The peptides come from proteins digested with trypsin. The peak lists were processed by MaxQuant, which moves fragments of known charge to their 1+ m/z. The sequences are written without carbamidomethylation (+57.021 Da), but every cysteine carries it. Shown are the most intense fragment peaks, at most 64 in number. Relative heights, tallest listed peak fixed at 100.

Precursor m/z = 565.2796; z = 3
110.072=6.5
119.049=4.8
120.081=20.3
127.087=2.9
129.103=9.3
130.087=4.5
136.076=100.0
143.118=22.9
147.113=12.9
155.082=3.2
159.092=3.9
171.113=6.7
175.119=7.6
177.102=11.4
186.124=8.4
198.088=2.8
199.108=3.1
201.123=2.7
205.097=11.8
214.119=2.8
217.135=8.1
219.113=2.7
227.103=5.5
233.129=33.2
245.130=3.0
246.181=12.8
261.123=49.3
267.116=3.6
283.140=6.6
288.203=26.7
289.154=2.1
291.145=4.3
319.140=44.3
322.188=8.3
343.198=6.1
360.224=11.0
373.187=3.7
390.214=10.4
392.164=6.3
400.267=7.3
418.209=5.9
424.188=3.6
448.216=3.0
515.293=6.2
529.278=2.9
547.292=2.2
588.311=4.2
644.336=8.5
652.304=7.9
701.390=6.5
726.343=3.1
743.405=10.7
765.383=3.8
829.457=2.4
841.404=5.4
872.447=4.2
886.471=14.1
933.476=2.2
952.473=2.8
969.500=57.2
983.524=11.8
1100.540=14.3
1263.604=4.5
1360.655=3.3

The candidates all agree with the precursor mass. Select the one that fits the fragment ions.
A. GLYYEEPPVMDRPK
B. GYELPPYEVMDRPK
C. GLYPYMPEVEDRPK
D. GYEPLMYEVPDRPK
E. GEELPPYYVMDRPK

C

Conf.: 99%
Fragment annotation: 147.11 -> y1, 400.27 -> y3, 515.29 -> y4, 644.34 -> y5, 743.41 -> y6, 872.45 -> y7, 969.50 -> y8, 1100.54 -> y9, 1263.60 -> y10, 1360.66 -> y11, 171.11 -> b2, 129.10 -> y1-H2O, 130.09 -> y1-NH3, 952.47 -> y8-NH3, 143.12 -> a2, 392.16 -> int. PYM, 424.19 -> int. YPY, 726.34 -> int. PEVEDR, 136.08 -> imm(Y)